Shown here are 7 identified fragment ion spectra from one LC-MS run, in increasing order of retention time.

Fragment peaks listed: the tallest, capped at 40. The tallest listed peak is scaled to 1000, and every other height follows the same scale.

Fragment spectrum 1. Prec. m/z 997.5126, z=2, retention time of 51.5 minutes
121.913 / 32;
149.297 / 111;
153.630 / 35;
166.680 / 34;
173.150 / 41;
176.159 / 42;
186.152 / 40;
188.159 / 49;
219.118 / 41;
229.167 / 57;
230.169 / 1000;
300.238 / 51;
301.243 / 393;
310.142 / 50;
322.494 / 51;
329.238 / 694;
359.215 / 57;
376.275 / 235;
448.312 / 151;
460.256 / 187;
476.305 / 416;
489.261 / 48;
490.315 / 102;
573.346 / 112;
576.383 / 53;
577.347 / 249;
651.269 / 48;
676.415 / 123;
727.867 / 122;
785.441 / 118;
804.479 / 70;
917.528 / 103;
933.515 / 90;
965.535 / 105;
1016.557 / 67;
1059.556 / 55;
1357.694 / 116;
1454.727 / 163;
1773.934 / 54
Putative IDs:
1. (+229.16)-VFPPDEM(+15.99)EQVSNK(+229.16) (90%)
Intensity explained: 70%; Taxon: Mus musculus; Order taken from the database: P3-D5, E6-M7
Fragment matches: 230.169: cleaved tag | 301.243: a1 | 329.238: b1 | 376.275: y1 | 448.312: a2 | 476.305: b2 | 490.315: y2 | 577.347: y3 | 676.415: y4 | 785.441: b5 | 804.479: y5 | 933.515: y6 | 1016.557: y7-64 | 1454.727: y11-64

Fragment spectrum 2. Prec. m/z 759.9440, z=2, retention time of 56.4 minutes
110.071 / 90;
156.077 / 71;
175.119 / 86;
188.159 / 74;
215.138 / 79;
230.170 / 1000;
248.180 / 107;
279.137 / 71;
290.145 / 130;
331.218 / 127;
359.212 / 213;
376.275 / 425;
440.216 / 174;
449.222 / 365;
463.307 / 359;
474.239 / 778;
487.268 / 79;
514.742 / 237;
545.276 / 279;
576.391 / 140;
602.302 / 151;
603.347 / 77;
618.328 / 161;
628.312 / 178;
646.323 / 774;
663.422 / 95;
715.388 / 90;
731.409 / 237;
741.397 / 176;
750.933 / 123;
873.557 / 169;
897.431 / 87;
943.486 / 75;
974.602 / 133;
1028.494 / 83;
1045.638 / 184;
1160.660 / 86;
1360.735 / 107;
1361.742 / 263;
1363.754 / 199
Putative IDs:
1. (+229.16)-EDATLPSLSK(+229.16) (99%)
Intensity explained: 67%; Taxon: Mus musculus; Order taken from the database: L5-P6
Fragment matches: 215.138: int TL | 230.170: cleaved tag | 331.218: a1 | 359.212: b1 | 376.275: y1 | 463.307: y2 | 474.239: b2 | 545.276: b3 | 576.391: y3 | 618.328: a4 | 628.312: b4-18 | 646.323: b4 | 663.422: y4 | 741.397: b5-18 | 750.933: prec-18^2+ | 873.557: y6 | 943.486: b7 | 974.602: y7 | 1045.638: y8 | 1160.660: y9

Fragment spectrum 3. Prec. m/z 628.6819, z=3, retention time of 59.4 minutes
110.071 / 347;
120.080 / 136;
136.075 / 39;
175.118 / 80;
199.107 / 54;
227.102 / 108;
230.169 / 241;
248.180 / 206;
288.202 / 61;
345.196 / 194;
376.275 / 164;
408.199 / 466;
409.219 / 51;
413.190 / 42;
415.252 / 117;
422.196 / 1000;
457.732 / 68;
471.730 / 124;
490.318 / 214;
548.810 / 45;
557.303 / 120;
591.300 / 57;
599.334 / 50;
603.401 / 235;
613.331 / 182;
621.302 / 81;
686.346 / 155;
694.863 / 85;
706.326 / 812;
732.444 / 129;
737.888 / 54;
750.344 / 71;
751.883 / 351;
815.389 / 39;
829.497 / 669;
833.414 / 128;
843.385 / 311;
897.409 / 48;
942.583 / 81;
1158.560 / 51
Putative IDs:
1. (+229.16)-MTEDHVLPELNK(+229.16) (99%)
Intensity explained: 64%; Order taken from the database: M1-E3
Fragment matches: 110.071: immonium H | 199.107: int PE-28 | 227.102: int PE | 230.169: cleaved tag | 376.275: y1 | 413.190: b5-18^2+ | 415.252: y5^2+ | 422.196: b5^2+ | 471.730: b6^2+ | 490.318: y2 | 591.300: b3 | 603.401: y3 | 706.326: b4 | 732.444: y4 | 815.389: a5 | 829.497: y5 | 843.385: b5 | 942.583: y6

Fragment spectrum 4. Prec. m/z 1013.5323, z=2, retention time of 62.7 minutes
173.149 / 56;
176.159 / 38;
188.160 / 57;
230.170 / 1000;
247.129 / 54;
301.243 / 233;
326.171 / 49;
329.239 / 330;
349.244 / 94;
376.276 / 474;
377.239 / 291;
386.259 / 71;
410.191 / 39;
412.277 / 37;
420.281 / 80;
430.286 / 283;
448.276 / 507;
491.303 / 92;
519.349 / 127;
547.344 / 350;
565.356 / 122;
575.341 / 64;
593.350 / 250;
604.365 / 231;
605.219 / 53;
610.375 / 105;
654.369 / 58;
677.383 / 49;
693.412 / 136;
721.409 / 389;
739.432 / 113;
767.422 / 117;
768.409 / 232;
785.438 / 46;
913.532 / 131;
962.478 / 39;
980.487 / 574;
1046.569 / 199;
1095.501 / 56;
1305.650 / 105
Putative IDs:
1. (+229.16)-VTYQPLDPDNYDK(+229.16) (99%)
Intensity explained: 66%; Order taken from the database: P5-D7, P8-D9
Fragment matches: 230.170: cleaved tag | 301.243: a1 | 326.171: int PLD | 329.239: b1 | 376.276: y1 | 412.277: b2-18 | 430.286: b2 | 491.303: y2 | 565.356: a3 | 575.341: b3-18 | 593.350: b3 | 605.219: int PDNYD | 654.369: y3 | 693.412: a4 | 721.409: b4 | 768.409: y4 | 913.532: b6-18 | 962.478: y6-18 | 980.487: y6 | 1046.569: b7 | 1305.650: y9

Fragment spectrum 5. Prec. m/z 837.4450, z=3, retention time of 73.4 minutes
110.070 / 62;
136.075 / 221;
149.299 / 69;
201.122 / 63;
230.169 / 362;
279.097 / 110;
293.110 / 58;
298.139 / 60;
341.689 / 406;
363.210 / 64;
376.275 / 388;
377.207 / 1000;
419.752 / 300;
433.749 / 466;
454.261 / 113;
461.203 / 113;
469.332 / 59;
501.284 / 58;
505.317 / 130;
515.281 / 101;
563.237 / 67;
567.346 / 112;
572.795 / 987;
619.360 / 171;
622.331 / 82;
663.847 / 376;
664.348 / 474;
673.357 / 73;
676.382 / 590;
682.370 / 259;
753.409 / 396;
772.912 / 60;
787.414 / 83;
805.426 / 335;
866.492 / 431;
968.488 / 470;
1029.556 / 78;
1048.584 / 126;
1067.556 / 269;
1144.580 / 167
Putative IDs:
1. (+229.16)-SHLDAIYDVTVVYEGNEK(+229.16) (99%)
Intensity explained: 89%; Taxon: Mus musculus; Order taken from the database: S1-H2, T10-V11
Fragment matches: 110.070: immonium H | 136.075: immonium Y | 201.122: int VT | 230.169: cleaved tag | 279.097: int YD | 341.689: b4^2+ | 376.275: y1 | 377.207: b5^2+ | 433.749: b6^2+ | 454.261: b2 | 505.317: y2 | 515.281: b7^2+ | 567.346: b3 | 572.795: b8^2+ | 619.360: y3 | 622.331: b9^2+ | 663.847: b10-18^2+ | 664.348: b10-18^2+ isotope | 676.382: y4 | 682.370: b4 | 753.409: b5 | 787.414: y5-18 | 805.426: y5 | 866.492: b6 | 968.488: y6 | 1029.556: b7 | 1067.556: y7 | 1144.580: b8

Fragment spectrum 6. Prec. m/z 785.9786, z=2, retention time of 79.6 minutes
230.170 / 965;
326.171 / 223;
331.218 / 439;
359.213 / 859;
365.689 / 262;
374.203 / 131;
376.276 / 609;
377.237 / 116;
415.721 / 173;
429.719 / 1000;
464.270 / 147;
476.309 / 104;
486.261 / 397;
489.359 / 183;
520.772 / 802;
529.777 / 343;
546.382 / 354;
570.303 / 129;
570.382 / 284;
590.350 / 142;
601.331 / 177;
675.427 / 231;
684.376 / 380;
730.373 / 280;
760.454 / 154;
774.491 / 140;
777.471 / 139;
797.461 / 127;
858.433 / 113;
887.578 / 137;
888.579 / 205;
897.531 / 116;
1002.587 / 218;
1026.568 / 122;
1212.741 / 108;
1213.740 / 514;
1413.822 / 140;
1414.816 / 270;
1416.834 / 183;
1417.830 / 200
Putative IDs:
1. (+229.16)-EPIDIVEGIK(+229.16) (99%)
Intensity explained: 42%; Taxon: Mus musculus; Order taken from the database: P2-D4
Fragment matches: 230.170: cleaved tag | 326.171: int PID | 331.218: a1 | 359.213: b1 | 376.276: y1 | 489.359: y2 | 546.382: y3 | 675.427: y4 | 684.376: b4 | 774.491: y5 | 777.471: prec-17^2+ | 797.461: b5 | 887.578: y6 | 1212.741: y9

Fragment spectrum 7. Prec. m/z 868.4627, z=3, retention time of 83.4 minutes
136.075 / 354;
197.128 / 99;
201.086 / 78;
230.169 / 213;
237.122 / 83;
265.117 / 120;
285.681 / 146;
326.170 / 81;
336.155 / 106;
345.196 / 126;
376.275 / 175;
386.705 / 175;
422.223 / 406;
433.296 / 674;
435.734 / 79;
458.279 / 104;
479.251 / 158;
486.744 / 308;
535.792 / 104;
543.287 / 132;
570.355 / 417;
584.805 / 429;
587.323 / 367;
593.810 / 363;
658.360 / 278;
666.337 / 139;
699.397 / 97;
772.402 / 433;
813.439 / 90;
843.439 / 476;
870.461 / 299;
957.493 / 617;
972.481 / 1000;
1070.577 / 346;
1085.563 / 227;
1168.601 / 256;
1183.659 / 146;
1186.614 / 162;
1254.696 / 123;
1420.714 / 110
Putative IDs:
1. (+229.16)-DIEANAEITYAIISGNEHGK(+229.16) (99%)
Intensity explained: 79%; Taxon: Mus musculus; Order taken from the database: none
Fragment matches: 136.075: immonium Y | 201.086: int EA | 230.169: cleaved tag | 237.122: int TY-28 | 265.117: int TY | 285.681: y3^2+ | 336.155: int TYA | 345.196: b1 | 376.275: y1 | 433.296: y2 | 435.734: y6^2+ | 458.279: b2 | 479.251: y7^2+ | 535.792: y8^2+ | 570.355: y3 | 587.323: b3 | 658.360: b4 | 699.397: y4 | 772.402: b5 | 813.439: y5 | 843.439: b6 | 870.461: y6 | 957.493: y7 | 972.481: b7 | 1070.577: y8 | 1085.563: b8 | 1168.601: b9-18 | 1183.659: y9 | 1186.614: b9 | 1254.696: y10 | 1420.714: b11

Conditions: The study's record names Homo sapiens and Mus musculus. Recorded for this sample: method: TMT isobaric labelling, high pH reversed-phase fractionation, nanoLC-MS/MS DDA; fraction: fraction 11. Peptides were produced with trypsin as the protease. Peptide fragmentation: HCD.